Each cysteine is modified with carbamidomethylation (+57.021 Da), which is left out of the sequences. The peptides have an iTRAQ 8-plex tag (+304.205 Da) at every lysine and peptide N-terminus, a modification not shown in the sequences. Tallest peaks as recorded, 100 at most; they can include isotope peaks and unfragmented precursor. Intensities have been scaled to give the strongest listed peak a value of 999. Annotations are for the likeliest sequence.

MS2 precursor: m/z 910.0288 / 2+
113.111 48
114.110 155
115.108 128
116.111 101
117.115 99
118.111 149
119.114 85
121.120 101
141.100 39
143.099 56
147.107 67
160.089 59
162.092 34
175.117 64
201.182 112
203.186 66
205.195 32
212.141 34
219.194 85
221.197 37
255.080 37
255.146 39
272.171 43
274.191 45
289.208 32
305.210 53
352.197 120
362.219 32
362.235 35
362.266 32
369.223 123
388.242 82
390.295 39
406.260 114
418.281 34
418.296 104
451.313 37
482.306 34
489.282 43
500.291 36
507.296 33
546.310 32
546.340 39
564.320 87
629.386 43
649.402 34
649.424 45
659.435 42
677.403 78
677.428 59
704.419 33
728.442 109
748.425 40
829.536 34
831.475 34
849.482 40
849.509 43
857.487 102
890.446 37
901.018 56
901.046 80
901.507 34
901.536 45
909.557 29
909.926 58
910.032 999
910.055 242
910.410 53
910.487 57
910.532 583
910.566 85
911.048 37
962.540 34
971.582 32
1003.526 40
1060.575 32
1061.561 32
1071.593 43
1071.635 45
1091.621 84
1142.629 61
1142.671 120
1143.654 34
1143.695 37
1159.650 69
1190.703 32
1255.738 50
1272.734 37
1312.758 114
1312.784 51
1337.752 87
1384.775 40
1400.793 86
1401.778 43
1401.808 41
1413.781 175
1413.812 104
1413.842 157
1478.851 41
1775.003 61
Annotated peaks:
175.117	y1
272.171	y2
369.223	y3
482.306	y4
629.386	y5
728.442	y6
857.487	y7
1071.635	y9
1142.671	y10
1255.738	y11
1312.758	y12
1413.812	y13
406.260	b1
564.320	b3
677.403	b4
849.509	b6
1091.621	b8
1190.703	b9
1337.752	b10
255.146	y2-NH3
352.197	y3-NH3
546.310	b3-H2O
831.475	b6-H2O
901.018	precursor-H2O 2+
901.536	precursor-NH3 2+
910.032	precursor 2+
305.210	tag ion
113.111	reporter
114.110	reporter
115.108	reporter
116.111	reporter
117.115	reporter
118.111	reporter
119.114	reporter
121.120	reporter
Likeliest peptide: TTGIATIEVFLPPR, firm
Calculated monoisotopic mass: 1818.0558 Da
Explained intensity: 48%
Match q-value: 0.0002
Species: Mus musculus
Order taken from the database: none

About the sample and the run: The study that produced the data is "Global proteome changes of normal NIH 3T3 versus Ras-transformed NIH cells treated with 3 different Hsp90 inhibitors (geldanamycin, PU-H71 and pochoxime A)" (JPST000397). Sample source (organism): Mus musculus. Sample conditions: material: cultured fibroblast cells; time: 24 h treatment; medium: DMEM with 10% fetal bovine serum; mixed in run: normal NIH-3T3 and Ras-transformed NIH-3T3 cells treated with vehicle (DMSO), geldanamycin, PU-H71 or pochoxime A. The digest was prepared with trypsin. Mass spectrometer: TripleTOF 5600.